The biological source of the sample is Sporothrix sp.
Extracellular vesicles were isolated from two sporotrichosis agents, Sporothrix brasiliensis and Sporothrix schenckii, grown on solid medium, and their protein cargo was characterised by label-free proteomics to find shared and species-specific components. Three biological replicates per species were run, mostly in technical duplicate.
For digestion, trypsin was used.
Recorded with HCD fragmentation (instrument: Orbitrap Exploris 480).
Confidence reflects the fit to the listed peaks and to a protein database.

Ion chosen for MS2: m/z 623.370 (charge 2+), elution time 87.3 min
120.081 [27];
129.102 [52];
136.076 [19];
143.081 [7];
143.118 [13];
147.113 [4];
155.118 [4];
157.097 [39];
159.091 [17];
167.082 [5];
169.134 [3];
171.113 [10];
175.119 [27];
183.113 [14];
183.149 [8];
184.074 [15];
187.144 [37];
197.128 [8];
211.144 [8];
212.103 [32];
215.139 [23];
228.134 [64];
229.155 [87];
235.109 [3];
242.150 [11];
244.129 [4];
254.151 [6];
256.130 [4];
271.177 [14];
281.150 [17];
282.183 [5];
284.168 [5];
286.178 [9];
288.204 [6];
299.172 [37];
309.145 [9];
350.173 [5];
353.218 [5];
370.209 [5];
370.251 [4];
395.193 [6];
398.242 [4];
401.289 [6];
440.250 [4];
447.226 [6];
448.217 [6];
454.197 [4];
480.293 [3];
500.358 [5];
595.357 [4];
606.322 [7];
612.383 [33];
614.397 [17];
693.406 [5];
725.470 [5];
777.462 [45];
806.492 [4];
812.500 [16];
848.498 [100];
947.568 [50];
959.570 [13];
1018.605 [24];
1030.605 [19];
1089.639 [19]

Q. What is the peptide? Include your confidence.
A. GVAAVAYNVLLR, 0.99

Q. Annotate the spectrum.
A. {"y1": 175.119, "y2": 288.204, "y3": 401.289, "y4": 500.358, "y5": 614.397, "y6": 777.462, "y7": 848.498, "y8": 947.568, "y9": 1018.605, "y10": 1089.639, "b2": 157.097, "b3": 228.134, "b4": 299.172, "b5": 398.242, "y2-NH3": 271.177, "a2": 129.102, "int. AA": 143.081, "int. VA-CO": 143.118, "int. VA": 171.113, "int. AY": 235.109, "int. VAA": 242.150, "int. VAYN": 448.217, "imm. Y": 136.076}

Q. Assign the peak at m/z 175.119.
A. The signal at m/z 175.119 corresponds to y1, namely the last residue (R), charge 1+.

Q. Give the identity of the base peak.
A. mz=848.498; ion=y7; description=the last 7 residues (AYNVLLR), charge 1+

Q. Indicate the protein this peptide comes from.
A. Mitochondrial porin (POR1, A0ABP0C614, Sporothrix eucalyptigena), residues 241 to 252 (other genes whose proteins hold it: 1).